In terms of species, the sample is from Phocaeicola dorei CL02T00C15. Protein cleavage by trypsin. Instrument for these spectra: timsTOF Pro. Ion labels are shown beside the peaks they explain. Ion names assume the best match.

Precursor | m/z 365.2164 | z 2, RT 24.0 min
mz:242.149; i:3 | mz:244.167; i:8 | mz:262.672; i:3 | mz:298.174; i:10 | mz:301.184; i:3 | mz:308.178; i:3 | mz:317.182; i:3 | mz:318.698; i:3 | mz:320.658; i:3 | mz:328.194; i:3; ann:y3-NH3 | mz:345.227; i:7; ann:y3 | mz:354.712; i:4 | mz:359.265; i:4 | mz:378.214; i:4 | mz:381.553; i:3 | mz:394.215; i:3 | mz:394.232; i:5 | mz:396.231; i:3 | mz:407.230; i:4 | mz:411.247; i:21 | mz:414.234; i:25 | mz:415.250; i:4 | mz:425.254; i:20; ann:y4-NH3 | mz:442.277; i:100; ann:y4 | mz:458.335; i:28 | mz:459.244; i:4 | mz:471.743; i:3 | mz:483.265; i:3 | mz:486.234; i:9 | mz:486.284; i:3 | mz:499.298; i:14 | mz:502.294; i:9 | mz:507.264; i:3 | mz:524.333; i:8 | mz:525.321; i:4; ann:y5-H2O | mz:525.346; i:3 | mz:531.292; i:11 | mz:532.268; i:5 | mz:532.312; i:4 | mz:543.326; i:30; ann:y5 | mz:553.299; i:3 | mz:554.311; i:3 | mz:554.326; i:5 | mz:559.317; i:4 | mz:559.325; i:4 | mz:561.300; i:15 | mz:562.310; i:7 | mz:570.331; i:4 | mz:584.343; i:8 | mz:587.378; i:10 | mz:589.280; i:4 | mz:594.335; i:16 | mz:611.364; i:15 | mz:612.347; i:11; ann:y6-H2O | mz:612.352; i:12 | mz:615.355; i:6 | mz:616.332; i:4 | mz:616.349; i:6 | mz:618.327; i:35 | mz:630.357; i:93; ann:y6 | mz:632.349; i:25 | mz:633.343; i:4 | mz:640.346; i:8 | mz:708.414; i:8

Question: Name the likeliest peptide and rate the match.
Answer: VSTPGLR (95%)

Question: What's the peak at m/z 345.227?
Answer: The peak at m/z 345.227 is assigned to y3, which represents the last 3 residues (GLR), charge 1+.

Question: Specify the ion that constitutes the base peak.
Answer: m/z 442.277, ion y4, the last 4 residues (PGLR), charge 1+.

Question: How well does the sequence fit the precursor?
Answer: Calculated m/z: 365.2163; error: +0.2 ppm.

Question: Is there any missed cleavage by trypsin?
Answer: No.